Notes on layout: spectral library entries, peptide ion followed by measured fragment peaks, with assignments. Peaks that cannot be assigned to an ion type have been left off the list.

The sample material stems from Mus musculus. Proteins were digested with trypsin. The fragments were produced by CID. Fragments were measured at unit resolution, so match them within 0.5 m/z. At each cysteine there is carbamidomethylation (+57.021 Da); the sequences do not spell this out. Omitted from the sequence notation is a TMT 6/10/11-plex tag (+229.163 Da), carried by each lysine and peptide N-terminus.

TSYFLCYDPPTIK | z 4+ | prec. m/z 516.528
842.28,6% b5 isotope
841.26,16% b5
729.25,12% b4 isotope
728.22,41% b4
668.36,6% y9^2
612.00,27% y8^2
581.16,12% b3
531.94,11% y7^2
501.47,100% b6^2
489.27,28% y2
392.70,5% y5^2
376.23,16% y1
364.79,21% b4^2
Match confidence: 0.99

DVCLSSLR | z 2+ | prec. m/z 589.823
1004.31,25% b7
986.33,14% b7-H2O
891.12,25% b6
873.23,18% b6-H2O
834.08,32% y7
804.23,29% b5
735.16,15% y6
717.06,19% b4
700.20,13% b4-H2O isotope
699.18,36% b4-H2O
604.13,14% b3
581.01,100% prec-H2O^2
444.21,13% b2
345.15,31% b1
Match confidence: 0.99

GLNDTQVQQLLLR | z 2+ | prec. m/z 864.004
1441.44,8% y12 isotope
1440.53,10% y12
1327.46,14% y11
1213.30,7% b9
1098.39,36% y9
1085.23,6% b8
957.15,12% b7
859.09,6% b6 isotope
858.11,9% b6
855.61,100% prec-NH3^2
770.19,9% y6
664.11,33% y11^2
629.15,75% b4
607.42,14% y10^2
514.17,11% y4 or b3
Match confidence: 0.99

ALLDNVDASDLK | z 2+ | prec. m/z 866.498
1243.44,31% b10
1090.44,44% y8
970.41,50% b7
877.35,18% y6
762.23,69% y5
642.30,90% b4
490.24,36% y2 isotope
489.28,100% y2
414.22,18% b2
376.19,36% y1
Match confidence: 0.99

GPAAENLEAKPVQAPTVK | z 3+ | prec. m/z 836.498
1111.40,12% y17^2
1068.54,31% y8
1012.38,5% b8 isotope
1011.35,11% b8
918.10,38% b14^2 or y13-H2O^2
882.79,44% b13^2
872.54,5% y6
813.59,6% y11^2
804.54,21% y11-H2O^2
769.02,5% b11^2
749.09,24% y10^2
745.33,6% y5 isotope
744.37,14% y5
720.59,100% b10^2
713.72,10% y9^2
674.35,13% y4 isotope
673.33,34% y4
475.23,5% y2
376.25,9% y1
Match confidence: 0.99